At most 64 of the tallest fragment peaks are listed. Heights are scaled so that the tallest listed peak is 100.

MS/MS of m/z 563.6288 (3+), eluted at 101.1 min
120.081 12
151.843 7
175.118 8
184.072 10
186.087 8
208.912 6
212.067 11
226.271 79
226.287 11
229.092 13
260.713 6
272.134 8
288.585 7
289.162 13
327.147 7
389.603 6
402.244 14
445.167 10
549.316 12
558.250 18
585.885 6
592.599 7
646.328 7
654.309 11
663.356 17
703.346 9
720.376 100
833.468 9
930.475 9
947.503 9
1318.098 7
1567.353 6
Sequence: NNSELLANLGNFINR
Probability correct: 99%
Chemical formula: C72H117N23O24 | Calculated monoisotopic mass: 1687.8642 Da | Precursor error: +0.2 ppm | Intensity explained: 65% | Backbone bonds with an ion: 11 of 14 | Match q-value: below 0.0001 | From protein: methionine--tRNA ligase (CHLRE_02g087950v5, A0A2K3E124) | Position in protein: 578-592 | Species: Chlamydomonas reinhardtii
Assignments:
120.081 imm(F)
175.118 y1
186.087 internal-AN
212.067 b2-NH3
229.092 b2
272.134 y2-NH3
289.162 y2
402.244 y3
445.167 b4
549.316 y4
558.250 b5
646.328 y5-NH3
654.309 b6-NH3
663.356 y5
703.346 y6-NH3
720.376 y6
833.468 y7
930.475 y8-NH3
947.503 y8

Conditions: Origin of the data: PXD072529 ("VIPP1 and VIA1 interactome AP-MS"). The study covers Synechocystis sp. PCC 6803 and Chlamydomonas reinhardtii. Recorded for this sample: extract: co-immunoprecipitation eluate, in-gel trypsin digest. Proteins were subjected to digestion with trypsin. The fragmentation method was HCD.